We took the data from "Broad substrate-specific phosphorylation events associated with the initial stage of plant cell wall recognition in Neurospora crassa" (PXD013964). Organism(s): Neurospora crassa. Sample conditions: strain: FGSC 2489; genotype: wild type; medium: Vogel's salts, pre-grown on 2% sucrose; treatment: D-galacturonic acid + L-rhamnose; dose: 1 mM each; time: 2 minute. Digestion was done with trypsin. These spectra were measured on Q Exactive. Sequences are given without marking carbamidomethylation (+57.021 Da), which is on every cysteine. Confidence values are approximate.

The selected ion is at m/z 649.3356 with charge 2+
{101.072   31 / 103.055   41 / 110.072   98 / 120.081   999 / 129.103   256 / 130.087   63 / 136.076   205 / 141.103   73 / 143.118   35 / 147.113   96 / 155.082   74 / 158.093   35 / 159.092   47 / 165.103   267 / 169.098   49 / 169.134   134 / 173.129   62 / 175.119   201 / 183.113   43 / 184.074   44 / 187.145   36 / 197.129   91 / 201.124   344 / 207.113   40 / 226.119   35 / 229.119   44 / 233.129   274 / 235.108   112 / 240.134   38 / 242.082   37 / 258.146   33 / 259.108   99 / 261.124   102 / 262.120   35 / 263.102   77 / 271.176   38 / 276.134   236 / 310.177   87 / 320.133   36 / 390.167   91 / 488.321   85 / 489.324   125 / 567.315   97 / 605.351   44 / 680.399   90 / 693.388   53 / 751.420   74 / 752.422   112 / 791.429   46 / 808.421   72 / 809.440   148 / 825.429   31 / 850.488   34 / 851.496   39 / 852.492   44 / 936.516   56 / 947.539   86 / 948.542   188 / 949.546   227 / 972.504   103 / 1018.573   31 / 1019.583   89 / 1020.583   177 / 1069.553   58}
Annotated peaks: [(147.11, "y1"), (310.18, "y2"), (567.32, "y5"), (680.40, "y6"), (809.44, "y7"), (972.50, "y8"), (1069.55, "y9"), (229.12, "b2"), (129.10, "y1-H2O"), (130.09, "y1-NH3"), (791.43, "y7-H2O"), (201.12, "a2"), (240.13, "internal LGS-H2O"), (258.15, "internal LGS"), (390.17, "internal PYE"), (136.08, "imm. Y")]
Shortlist:
- DLPYELGSLYK: very strong
Bond coverage: 7 of 10; From protein: CCR4-Not complex 3'-5'-exoribonuclease subunit Ccr4 (ccr4, Q9C2R2); Location: 325-335; Measured neutral mass: 1296.657 Da; Residues the ladder does not order: D1-L2, G7-L9